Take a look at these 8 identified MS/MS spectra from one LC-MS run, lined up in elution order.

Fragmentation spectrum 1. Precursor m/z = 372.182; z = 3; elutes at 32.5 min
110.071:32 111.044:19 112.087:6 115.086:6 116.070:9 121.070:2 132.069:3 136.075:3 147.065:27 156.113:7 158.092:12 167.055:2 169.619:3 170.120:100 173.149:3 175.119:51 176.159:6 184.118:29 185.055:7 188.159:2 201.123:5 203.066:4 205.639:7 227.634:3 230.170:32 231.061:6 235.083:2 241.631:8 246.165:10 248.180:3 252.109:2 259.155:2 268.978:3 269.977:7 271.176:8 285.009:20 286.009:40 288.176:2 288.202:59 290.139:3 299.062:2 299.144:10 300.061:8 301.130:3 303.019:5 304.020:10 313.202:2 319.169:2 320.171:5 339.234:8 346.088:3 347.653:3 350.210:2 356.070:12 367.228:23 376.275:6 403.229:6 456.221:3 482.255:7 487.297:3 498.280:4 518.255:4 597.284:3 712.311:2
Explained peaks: y2+ = 288.202 | y1+ = 175.119 | intact tag = 230.170 | immonium H = 110.071 | b1++ = 184.118 | b1+ = 367.228 | y1-NH3+ = 158.092 | b3++ = 299.144 | b2++ = 241.631 | a1+ = 339.234 | y2-NH3+ = 271.176 | b2+ = 482.255 | immonium R-NH3 = 112.087 | y3+ = 403.229 | y4+ = 518.255 | b3-H2O++ = 290.139 | int DDD = 346.088 | b4-H2O++ = 347.653 | b3+ = 597.284 | b4+ = 712.311
Call: (tmt)-HDDDDIR
Confidence in the match: almost certain
Lower-ranked matches: none
Modifications: a TMT 6/10/11-plex tag on the N-terminus; Calculated mass: 1113.5254 Da; Matched intensity: 45%; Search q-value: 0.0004; Organism: Homo sapiens

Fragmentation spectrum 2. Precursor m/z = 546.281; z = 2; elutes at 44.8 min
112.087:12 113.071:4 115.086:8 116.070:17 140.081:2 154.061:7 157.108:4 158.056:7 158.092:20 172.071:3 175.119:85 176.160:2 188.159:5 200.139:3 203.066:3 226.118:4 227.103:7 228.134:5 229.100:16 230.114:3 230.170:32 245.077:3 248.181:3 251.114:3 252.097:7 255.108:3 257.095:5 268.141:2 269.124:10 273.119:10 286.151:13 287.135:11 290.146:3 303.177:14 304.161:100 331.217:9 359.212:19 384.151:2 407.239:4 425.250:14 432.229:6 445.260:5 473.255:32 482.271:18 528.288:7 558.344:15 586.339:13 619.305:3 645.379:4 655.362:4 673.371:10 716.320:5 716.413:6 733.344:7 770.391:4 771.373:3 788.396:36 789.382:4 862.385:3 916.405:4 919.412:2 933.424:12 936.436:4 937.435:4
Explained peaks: y2+ = 304.161 | y1+ = 175.119 | b5+ = 788.396 | b2+ = 473.255 | intact tag = 230.170 | y1-NH3+ = 158.092 | b1+ = 359.212 | a3+ = 558.344 | y2-H2O+ = 286.151 | b3+ = 586.339 | immonium R-NH3 = 112.087 | y2-NH3+ = 287.135 | b4+ = 673.371 | a1+ = 331.217 | y6+ = 733.344 | int NL = 228.134 | y6-NH3+ = 716.320 | a2+ = 445.260 | b4-H2O+ = 655.362 | y1-H2O+ = 157.108 | b5-H2O+ = 770.391 | a4+ = 645.379 | int DE = 245.077 | int NL-CO = 200.139 | y5+ = 619.305 | b5-NH3+ = 771.373 | int SD = 203.066
Call: (tmt)-ENLSDER
Confidence in the match: almost certain
Lower-ranked matches: none
Modifications: a TMT 6/10/11-plex tag on the N-terminus; Calculated mass: 1090.5458 Da; Matched intensity: 66%; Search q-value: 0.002; Organism: Homo sapiens

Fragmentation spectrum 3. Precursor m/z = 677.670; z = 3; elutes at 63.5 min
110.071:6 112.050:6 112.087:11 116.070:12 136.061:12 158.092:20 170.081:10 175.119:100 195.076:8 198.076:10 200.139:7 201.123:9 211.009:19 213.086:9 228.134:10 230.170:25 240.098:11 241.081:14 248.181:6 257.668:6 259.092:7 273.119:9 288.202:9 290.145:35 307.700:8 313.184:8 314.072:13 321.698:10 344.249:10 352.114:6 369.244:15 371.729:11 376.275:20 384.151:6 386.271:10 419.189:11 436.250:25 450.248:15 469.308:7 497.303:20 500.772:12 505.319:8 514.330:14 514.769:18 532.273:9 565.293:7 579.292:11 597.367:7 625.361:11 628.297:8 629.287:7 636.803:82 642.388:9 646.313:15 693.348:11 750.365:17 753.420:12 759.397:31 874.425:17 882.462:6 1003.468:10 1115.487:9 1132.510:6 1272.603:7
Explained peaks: y1+ = 175.119 | b8++ = 636.803 | y2+ = 290.145 | y6+ = 759.397 | intact tag = 230.170 | y1-NH3+ = 158.092 | b2-NH3+ = 497.303 | b6++ = 514.769 | y7+ = 874.425 | b10++ = 750.365 | y5+ = 646.313 | b5++ = 450.248 | b2+ = 514.330 | int EE-H2O = 241.081 | b4-NH3+ = 753.420 | b3-NH3+ = 625.361 | y3+ = 419.189 | b7++ = 579.292 | immonium R-NH3 = 112.087 | b9++ = 693.348 | int LN = 228.134 | b3++ = 321.698 | b1+ = 386.271 | y8+ = 1003.468 | b3+ = 642.388 | y4+ = 532.273 | y2-NH3+ = 273.119 | y9-NH3+ = 1115.487 | b3-NH3++ = 313.184 | y5-NH3+ = 629.287 | b8+ = 1272.603 | int LN-CO = 200.139 | int EE = 259.092 | y9+ = 1132.510 | b5-NH3+ = 882.462 | b2++ = 257.668
Call: (tmt)-RQQQEEEDLNLEDR
Confidence in the match: almost certain
Lower-ranked matches: none
Modifications: a TMT 6/10/11-plex tag on the N-terminus; Calculated mass: 2029.9868 Da; Matched intensity: 68%; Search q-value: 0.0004; Organism: Homo sapiens

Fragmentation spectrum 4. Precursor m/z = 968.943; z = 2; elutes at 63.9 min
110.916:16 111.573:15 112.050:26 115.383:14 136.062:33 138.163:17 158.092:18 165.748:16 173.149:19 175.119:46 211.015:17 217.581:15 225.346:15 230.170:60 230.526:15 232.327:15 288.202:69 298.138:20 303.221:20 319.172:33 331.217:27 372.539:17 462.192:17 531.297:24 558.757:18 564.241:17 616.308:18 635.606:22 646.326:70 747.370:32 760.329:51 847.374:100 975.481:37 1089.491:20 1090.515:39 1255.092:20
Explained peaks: y8+ = 847.374 | b4+ = 646.326 | intact tag = 230.170 | y1+ = 175.119 | b8+ = 1090.515 | b7+ = 975.481 | y3+ = 319.172 | b5+ = 747.370 | b1+ = 331.217 | b3+ = 531.297 | int PAE = 298.138 | a1+ = 303.221 | y6+ = 616.308 | y1-NH3+ = 158.092
Call: (tmt)-TAEDTVEDAC(cam)PAEGSR
Confidence in the match: almost certain
Lower-ranked matches: none
Modifications: a TMT 6/10/11-plex tag on the N-terminus and carbamidomethylation on C10; Calculated mass: 1935.8683 Da; Matched intensity: 53%; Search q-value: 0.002; Organism: Homo sapiens

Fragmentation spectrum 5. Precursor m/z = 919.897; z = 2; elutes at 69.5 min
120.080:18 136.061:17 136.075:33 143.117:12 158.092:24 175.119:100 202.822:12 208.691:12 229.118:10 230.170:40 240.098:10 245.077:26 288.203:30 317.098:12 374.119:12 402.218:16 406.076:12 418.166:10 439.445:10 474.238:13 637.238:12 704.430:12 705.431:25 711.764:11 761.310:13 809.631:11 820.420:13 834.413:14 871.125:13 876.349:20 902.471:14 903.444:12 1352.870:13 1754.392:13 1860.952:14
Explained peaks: y1+ = 175.119 | intact tag = 230.170 | y2+ = 288.203 | y1-NH3+ = 158.092 | b6+ = 876.349 | b2+ = 402.218 | y7+ = 834.413 | b5+ = 761.310
Call: (tmt)-GDEDDDESC(cam)AVELR
Confidence in the match: highly likely
Lower-ranked matches: none
Modifications: a TMT 6/10/11-plex tag on the N-terminus and carbamidomethylation on C9; Calculated mass: 1837.7839 Da; Matched intensity: 40%; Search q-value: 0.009; Organism: Homo sapiens

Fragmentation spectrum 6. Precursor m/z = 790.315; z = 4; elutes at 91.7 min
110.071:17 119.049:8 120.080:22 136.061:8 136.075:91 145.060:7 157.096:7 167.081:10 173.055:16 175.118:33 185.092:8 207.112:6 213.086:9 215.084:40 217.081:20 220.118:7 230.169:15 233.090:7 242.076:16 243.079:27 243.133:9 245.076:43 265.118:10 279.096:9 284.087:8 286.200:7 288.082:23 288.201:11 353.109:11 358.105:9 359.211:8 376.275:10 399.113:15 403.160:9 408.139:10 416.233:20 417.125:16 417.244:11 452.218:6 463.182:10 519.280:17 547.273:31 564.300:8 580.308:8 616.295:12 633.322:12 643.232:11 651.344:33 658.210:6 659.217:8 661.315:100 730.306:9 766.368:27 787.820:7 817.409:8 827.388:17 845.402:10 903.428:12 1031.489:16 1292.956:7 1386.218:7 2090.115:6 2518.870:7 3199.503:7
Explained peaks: b4+ = 661.315 | immonium Y = 136.075 | int DE = 245.076 | y5+ = 651.344 | y1+ = 175.118 | b3+ = 547.273 | y6+ = 766.368 | int DE-CO = 217.081 | b2+ = 416.233 | a3+ = 519.280 | immonium H = 110.071 | b6-H2O+ = 827.388 | y8+ = 1031.489 | intact tag = 230.169 | y7+ = 903.428 | a4+ = 633.322 | y3+ = 417.244 | b6+ = 845.402 | int YDE = 408.139 | int PS-H2O = 167.081 | int PSYD = 463.182 | int YD = 279.096 | int LE = 243.133 | y12-H3PO4++ = 730.306 | y4+ = 580.308 | int PS = 185.092 | a6+ = 817.409 | b1+ = 359.211 | int PS-CO = 157.096 | y13-H3PO4++ = 787.820 | y7++ = 452.218
Call: (tmt)-EGMNPSYDEYADS(ph)DEDQHDAYLER
Confidence in the match: almost certain
Lower-ranked matches: none
Modifications: a TMT 6/10/11-plex tag on the N-terminus and phosphorylation on S13; Calculated mass: 3157.2335 Da; Matched intensity: 62%; Organism: Homo sapiens

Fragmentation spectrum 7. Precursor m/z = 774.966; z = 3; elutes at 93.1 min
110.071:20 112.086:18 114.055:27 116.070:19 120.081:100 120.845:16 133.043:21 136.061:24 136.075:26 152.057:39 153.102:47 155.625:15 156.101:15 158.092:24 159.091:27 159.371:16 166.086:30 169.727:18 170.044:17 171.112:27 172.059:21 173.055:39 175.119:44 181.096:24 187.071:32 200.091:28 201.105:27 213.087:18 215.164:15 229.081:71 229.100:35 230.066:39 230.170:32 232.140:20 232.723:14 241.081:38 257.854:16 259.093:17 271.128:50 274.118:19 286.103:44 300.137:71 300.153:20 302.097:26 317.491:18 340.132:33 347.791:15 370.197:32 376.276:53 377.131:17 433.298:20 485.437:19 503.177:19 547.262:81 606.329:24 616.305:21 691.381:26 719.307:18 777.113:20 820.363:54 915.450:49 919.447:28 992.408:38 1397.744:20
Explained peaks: y4+ = 547.262 | b2+ = 229.081 | int PMA = 300.137 | y7+ = 820.363 | b3+ = 286.103 | y1+ = 175.119 | y9+ = 992.408 | immonium W = 159.091 | b1+ = 114.055 | int DGE = 302.097 | y1-NH3+ = 158.092 | y3++ = 181.096 | immonium C(cam) = 133.043 | y2+ = 232.140 | y6+ = 719.307 | immonium R-NH3 = 112.086
Call: (ac)-ADGEEPMAVDGGC(cam)GDTGDWEGR
Confidence in the match: highly likely
Lower-ranked matches: none
Modifications: acetylation on the N-terminus and carbamidomethylation on C13; Calculated mass: 2321.8801 Da; Matched intensity: 32%; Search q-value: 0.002; Organism: Homo sapiens

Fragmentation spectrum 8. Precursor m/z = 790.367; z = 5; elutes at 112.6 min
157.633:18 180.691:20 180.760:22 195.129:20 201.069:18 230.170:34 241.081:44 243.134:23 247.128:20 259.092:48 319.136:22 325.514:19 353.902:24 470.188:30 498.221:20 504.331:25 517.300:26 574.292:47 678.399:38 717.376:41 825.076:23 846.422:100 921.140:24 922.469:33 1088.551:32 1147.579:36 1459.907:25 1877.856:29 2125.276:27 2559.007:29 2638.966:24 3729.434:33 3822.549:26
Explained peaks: b6+ = 846.422 | y8++ = 574.292 | b5+ = 717.376 | y4+ = 678.399 | y8+ = 1147.579 | intact tag = 230.170 | y6+ = 922.469 | b8+ = 1088.551 | int PQDE = 470.188 | b3+ = 517.300 | y2+ = 504.331
Call: (tmt)-GMVAEEIEEEPAAGDDEELEEEAVPQDESSQK(tmt)
Confidence in the match: highly likely
Lower-ranked matches: none
Modifications: a TMT 6/10/11-plex tag on the N-terminus and a TMT 6/10/11-plex tag on K32; Calculated mass: 3946.8043 Da; Matched intensity: 44%; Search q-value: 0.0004; Organism: Homo sapiens

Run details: Sample organism: Homo sapiens. Sample conditions: strain: MIA PaCa-2; material: cells. Proteolysis was carried out with trypsin. Instrument = Q Exactive.